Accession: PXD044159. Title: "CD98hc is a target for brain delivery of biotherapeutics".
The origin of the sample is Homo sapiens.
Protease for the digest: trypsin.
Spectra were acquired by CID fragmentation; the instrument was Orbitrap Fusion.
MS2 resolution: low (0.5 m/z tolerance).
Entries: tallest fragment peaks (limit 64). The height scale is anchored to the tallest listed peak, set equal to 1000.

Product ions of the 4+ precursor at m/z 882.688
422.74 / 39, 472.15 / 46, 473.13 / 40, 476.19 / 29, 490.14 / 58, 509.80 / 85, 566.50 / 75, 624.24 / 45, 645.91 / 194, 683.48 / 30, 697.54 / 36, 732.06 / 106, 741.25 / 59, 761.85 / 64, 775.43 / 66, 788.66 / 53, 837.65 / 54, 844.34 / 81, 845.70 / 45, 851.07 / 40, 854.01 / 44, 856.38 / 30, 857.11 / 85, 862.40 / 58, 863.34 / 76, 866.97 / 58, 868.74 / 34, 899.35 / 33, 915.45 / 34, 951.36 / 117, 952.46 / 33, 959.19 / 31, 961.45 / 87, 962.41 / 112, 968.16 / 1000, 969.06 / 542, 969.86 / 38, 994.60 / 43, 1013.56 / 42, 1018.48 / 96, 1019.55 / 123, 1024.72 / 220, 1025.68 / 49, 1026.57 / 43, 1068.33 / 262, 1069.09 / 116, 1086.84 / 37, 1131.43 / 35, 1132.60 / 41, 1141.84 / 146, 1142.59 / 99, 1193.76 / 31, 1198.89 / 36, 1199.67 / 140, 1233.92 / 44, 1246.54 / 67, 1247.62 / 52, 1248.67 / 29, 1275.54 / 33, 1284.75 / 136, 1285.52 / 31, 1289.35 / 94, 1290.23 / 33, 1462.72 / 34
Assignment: [TMT6plex]-PYGPMSVGLDFSLPGMEHVYGIPEHADNLR [0.99]
Modified residues: a TMT 6/10/11-plex tag on the N-terminus; Molecular formula: C156[13C]4H240N39[15N]O46S2; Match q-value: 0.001; Protein: Neutral alpha-glucosidase AB (GANAB, Q14697); Residues: 238-267; Organism: Homo sapiens; Precursor neutral mass: 3526.723 Da; Residues the ladder does not order: P1-Y2, G3-P4, P14-I22, P23-R30
Fragment annotation: y17 2+ 968.16; y19 2+ 1068.33; y18 2+ 1024.72; y17 3+ 645.91; y20 2+ 1141.84; y8 951.36; y26 3+ 962.41; b8 1018.48; b22 2+ 1289.35; b7 961.45; b8 2+ 509.80; b6-H2O 844.34; b5 775.43; b2 490.14; b6 862.40; b9 1131.43; b12-H2O 1462.72; y8 isotope 952.46; y8 2+ 476.19